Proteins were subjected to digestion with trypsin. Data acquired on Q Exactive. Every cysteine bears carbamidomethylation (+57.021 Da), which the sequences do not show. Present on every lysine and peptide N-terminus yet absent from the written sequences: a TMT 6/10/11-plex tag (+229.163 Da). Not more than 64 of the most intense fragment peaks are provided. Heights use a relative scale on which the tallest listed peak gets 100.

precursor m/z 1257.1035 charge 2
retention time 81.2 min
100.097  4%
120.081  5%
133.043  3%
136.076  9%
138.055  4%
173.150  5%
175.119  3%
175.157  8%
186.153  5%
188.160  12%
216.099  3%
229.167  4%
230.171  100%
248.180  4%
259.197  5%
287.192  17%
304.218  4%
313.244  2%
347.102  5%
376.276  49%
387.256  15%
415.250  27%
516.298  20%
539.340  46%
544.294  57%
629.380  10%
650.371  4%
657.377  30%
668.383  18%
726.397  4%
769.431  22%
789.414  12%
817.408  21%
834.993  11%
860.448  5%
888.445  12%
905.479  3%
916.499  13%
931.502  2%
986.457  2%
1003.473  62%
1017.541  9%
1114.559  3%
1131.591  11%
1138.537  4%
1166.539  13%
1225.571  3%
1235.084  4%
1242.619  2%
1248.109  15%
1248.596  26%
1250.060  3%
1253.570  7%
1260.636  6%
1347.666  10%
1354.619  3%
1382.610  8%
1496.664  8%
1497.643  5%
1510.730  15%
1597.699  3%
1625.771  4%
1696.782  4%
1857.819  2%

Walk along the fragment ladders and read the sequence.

The neutral mass calculated from the precursor m/z 1257.1035 and charge 2+ is 2512.192 Da.

y series | from C-terminus | start H2O + H+ (19.018):
y1 376.276: +357.258 = K(+229.16)
y2 539.340: +163.064 = Y
y3 668.383: +129.043 = E
y4 769.431: +101.048 = T
y5 916.499: +147.068 = F
y6 1017.541: +101.042 = T
y7 1131.591: +114.050 = N
y8 1260.636: +129.045 = E
y9 1347.666: +87.030 = S
y10 1510.730: +163.064 = Y
y12 1696.782: +186.052 = tentatively A + D, or E + G, order unknown
Last y -> MH+ (whole peptide): 816.42 = an unread stretch

Stepping through the b ions from the N-terminus, beginning from a proton (1.007):
b1 287.192: +286.185 = G with the terminal +229.16
b2 415.250: +128.058 = Q
b3 544.294: +129.044 = E
b4 657.377: +113.083 = L/I
b5 817.408: +160.031 = C(+57.02)
b6 888.445: +71.037 = A
b7 1003.473: +115.028 = D
b8 1166.539: +163.066 = Y
b9 1253.570: +87.031 = S
b10 1382.610: +129.040 = E
b11 1496.664: +114.054 = N
b12 1597.699: +101.035 = T

For the matched peptide, GQELCADYSENTFTEYK, the calculated mass is 2512.183 Da. Caveat: nothing in these steps tells L from I.

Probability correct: 99%
Explained peaks:
376.276 y1
539.340 y2
668.383 y3
769.431 y4
916.499 y5
1017.541 y6
1131.591 y7
1260.636 y8
1347.666 y9
1510.730 y10
1696.782 y12
287.192 b1
415.250 b2
544.294 b3
657.377 b4
817.408 b5
888.445 b6
1003.473 b7
1166.539 b8
1253.570 b9
1382.610 b10
1496.664 b11
1597.699 b12
650.371 y3-H2O
1114.559 y7-NH3
1242.619 y8-H2O
259.197 a1
387.256 a2
516.298 a3
629.380 a4
789.414 a5
860.448 a6
1138.537 a8
1225.571 a9
1354.619 a10
1248.596 precursor-NH3²⁺
216.099 int(NT)
347.102 int(CAD)
120.081 imm F
133.043 imm C(cam)
136.076 imm Y
230.171 cleaved tag